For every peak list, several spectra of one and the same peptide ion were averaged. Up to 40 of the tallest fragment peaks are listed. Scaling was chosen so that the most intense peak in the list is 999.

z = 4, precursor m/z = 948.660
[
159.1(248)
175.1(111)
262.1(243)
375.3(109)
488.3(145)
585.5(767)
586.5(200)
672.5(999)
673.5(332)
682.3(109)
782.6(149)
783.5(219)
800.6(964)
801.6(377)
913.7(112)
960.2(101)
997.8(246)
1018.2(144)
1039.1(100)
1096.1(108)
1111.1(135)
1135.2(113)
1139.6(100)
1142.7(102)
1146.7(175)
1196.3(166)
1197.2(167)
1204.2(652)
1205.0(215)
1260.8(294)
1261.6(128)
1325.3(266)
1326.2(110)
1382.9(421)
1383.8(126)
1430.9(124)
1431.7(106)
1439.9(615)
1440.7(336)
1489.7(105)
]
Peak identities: 175.1 y1 | 262.1 y2 | 375.3 y3 | 488.3 b4 or y4 | 585.5 y5 | 586.5 y5 13C | 672.5 y6 | 673.5 y6 13C | 782.6 y7-H2O | 783.5 y7-NH3 | 800.6 y7 | 801.6 y7 13C | 913.7 y8 | 1142.7 y10 | 1204.2 b22^2+ | 1382.9 b25^2+ | 1439.9 b26^2+
Best hit: ADWDAESQ[+0.9840]REGEDYASDHGGDDIEDNLQSPLISR
How sure: 70%
Other candidates: ADWDAESQREGEDYASDHGGDDIEDN[+0.9840]LQSPLISR (prob. 20%)

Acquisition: The biological source of the sample is Zea mays. Fragmentation: HCD. The fragment scans are low resolution (about ±0.5 m/z).